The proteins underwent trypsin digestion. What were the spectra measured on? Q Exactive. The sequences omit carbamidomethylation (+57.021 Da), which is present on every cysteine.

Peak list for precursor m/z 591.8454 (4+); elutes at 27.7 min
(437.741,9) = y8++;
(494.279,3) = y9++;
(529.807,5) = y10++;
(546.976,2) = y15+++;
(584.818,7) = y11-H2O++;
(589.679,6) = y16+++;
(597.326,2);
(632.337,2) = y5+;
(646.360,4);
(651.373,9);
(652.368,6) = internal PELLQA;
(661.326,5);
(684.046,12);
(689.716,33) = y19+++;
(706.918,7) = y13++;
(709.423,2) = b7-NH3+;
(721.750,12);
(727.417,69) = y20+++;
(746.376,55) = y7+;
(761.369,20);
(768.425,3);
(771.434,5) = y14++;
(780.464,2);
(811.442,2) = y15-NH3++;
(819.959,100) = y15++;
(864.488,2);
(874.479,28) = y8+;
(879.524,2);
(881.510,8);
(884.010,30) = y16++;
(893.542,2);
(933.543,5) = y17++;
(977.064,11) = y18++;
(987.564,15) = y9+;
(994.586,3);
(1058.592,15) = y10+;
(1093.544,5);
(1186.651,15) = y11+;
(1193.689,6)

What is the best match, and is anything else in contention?
AILNSVKPELLQALKGGLTNER [0.99]

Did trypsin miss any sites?
Yes, 1: after K15.

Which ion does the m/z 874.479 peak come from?
m/z: 874.479 | Ion: y8+ | Description: the last 8 residues (KGGLTNER), charge 1+